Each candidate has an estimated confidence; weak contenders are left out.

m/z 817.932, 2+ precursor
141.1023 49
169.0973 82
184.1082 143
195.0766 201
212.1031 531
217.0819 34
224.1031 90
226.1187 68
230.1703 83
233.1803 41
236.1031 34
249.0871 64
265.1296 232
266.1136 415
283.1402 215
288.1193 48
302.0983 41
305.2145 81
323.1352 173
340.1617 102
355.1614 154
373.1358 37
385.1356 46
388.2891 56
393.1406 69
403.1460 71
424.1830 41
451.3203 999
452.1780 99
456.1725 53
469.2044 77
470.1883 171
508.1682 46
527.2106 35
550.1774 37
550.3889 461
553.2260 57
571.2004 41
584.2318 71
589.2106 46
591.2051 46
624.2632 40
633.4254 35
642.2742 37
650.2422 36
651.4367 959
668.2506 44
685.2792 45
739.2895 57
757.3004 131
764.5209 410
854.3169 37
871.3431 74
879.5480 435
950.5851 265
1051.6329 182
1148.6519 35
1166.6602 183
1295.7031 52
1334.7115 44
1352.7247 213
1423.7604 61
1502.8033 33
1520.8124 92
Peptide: NPAGEDTADITVK(+304.21), very strong, 99%
PTMs: a TMTpro tag on K13 | Molecular formula: C63[13C]7H116N16[15N]2O26 | Matched intensity: 87% | Backbone bonds with an ion: 12 of 12 | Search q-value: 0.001 | Organism: Python bivittatus | Observed mass: 1633.849 Da
Peaks accounted for:
141.10 → int PA-28
169.10 → int PA
184.11 → a2
195.08 → b2-17
212.10 → b2
217.08 → int DT
226.12 → int PAG
265.13 → b3-18
266.11 → b3-17
283.14 → b3
288.12 → int DTA
302.10 → int GED
305.21 → tag ion
323.14 → b4-17
340.16 → b4
355.16 → int PAGE
373.14 → int AGED
403.15 → int GEDT
451.32 → y1
452.18 → b5-17
469.20 → b5
470.19 → int PAGED
550.39 → y2
584.23 → b6
633.43 → y3-18
651.44 → y3
668.25 → b7-17
685.28 → b7
739.29 → b8-17
764.52 → y4
854.32 → b9-17
871.34 → b9
879.55 → y5
950.59 → y6
1051.63 → y7
1148.65 → y8-18
1166.66 → y8
1295.70 → y9
1334.71 → y10-18
1352.72 → y10
1423.76 → y11
1502.80 → y12-18
1520.81 → y12

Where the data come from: Sample organism: Python bivittatus. Conditions of this sample: material: heart ventricle tissue; mixed: pooled feeding timepoints (TMT multiplex). Proteins were digested with trypsin. MS used: Q Exactive HF-X. Processing: isotope clusters collapsed and converted to charge 1; other peaks left as measured.